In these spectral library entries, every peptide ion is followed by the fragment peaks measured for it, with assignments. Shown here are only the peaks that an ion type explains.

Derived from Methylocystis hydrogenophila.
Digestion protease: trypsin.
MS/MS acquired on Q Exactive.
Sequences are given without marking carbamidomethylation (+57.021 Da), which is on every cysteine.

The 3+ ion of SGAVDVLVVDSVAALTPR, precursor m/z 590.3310
  (143.08,2) "int(AA)"
  (143.12,5) "int(AV-CO)"
  (145.06,9) "b2+"
  (157.13,9) "int(AL-CO)"
  (159.11,2) "int(SV-CO)"
  (171.11,3) "int(AV)"
  (171.15,12) "int(VV-CO)"
  (175.12,13) "y1+"
  (185.13,3) "int(AL)"
  (185.17,7) "int(VL-CO)"
  (187.11,3) "int(SV)"
  (187.14,3) "int(LT-CO)"
  (197.13,2) "int(LT-H2O)"
  (199.14,4) "int(VV)"
  (203.07,2) "int(DS)"
  (213.16,7) "int(VL)"
  (215.10,12) "int(VD)"
  (215.14,3) "int(LT)"
  (216.10,24) "b3+"
  (228.13,2) "int(GAV)"
  (255.15,11) "y2-NH3+"
  (272.17,18) "y2+"
  (284.12,12) "int(VDS-H2O)"
  (286.14,2) "int(AVD)"
  (287.17,4) "a4+"
  (302.14,4) "int(VDS)"
  (314.17,7) "int(VDV)"
  (315.17,7) "b4+"
  (328.19,10) "int(DVL)"
  (343.16,3) "int(GAVD)"
  (373.22,27) "y3+"
  (412.18,6) "b5-H2O+"
  (427.26,11) "int(VDVL)"
  (430.19,16) "b5+"
  (468.29,2) "y4-H2O+"
  (486.30,32) "y4+"
  (511.25,4) "b6-H2O+"
  (529.26,17) "b6+"
  (557.34,46) "y5+"
  (624.33,8) "b7-H2O+"
  (628.38,100) "y6+"
  (642.35,24) "b7+"
  (723.40,4) "b8-H2O+"
  (727.45,11) "y7+"
  (741.41,29) "b8+"
  (814.47,16) "y8+"
  (840.49,7) "b9+"
  (929.51,26) "y9+"
  (955.52,3) "b10+"
  (1024.54,4) "b11-H2O+"
  (1028.57,16) "y10+"
Certainty: 99%

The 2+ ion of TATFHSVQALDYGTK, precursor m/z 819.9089
  (120.08,7) "immonium F"
  (129.10,15) "y1-H2O+"
  (130.09,9) "y1-NH3+"
  (136.08,10) "immonium Y"
  (145.10,14) "a2+"
  (147.11,22) "y1+"
  (173.09,23) "b2+"
  (225.10,7) "int(HS)"
  (229.12,2) "int(LD)"
  (230.15,5) "y2-H2O+"
  (248.16,19) "y2+"
  (256.13,24) "b3-H2O+"
  (257.14,2) "int(FH-CO)"
  (274.14,29) "b3+"
  (285.13,13) "int(FH)"
  (287.17,2) "y3-H2O+"
  (305.18,31) "y3+"
  (372.17,2) "int(FHS)"
  (403.20,15) "b4-H2O+"
  (421.21,2) "b4+"
  (450.24,6) "y4-H2O+"
  (452.23,2) "int(HSVQ)"
  (468.25,86) "y4+"
  (472.23,4) "b9++"
  (473.22,2) "int(TFHS)"
  (530.27,32) "a5+"
  (540.26,11) "b5-H2O+"
  (558.27,31) "b5+"
  (565.26,2) "y5-H2O+"
  (583.27,28) "y5+"
  (586.29,5) "b11++"
  (600.80,15) "y11-H2O++"
  (609.81,64) "y11++"
  (617.30,2) "a6+"
  (627.29,11) "b6-H2O+"
  (645.30,21) "b6+"
  (674.34,8) "y12-H2O++"
  (674.83,4) "y12-NH3++"
  (683.34,20) "y12++"
  (696.36,13) "y6+"
  (724.86,10) "y13-H2O++"
  (726.36,18) "b7-H2O+"
  (733.87,28) "y13++"
  (744.37,13) "b7+"
  (760.38,4) "y14-H2O++"
  (767.39,20) "y7+"
  (769.38,6) "y14++"
  (769.88,6) "y14++ isotope"
  (810.90,44) "prec-H2O++"
  (872.43,16) "b8+"
  (877.44,5) "y8-H2O+"
  (878.43,10) "y8-NH3+"
  (895.45,26) "y8+"
  (925.45,2) "b9-H2O+"
  (943.46,17) "b9+"
  (994.52,32) "y9+"
  (1038.54,2) "b10-H2O+"
  (1056.54,12) "b10+"
  (1063.55,7) "y10-H2O+"
  (1081.55,100) "y10+"
  (1153.56,4) "b11-H2O+"
  (1171.57,35) "b11+"
  (1200.60,8) "y11-H2O+"
  (1218.61,48) "y11+"
  (1334.64,8) "b12+"
  (1391.66,7) "b13+"
  (1466.73,6) "y13+"
  (1474.71,2) "b14-H2O+"
  (1492.70,2) "b14+"
Certainty: 99%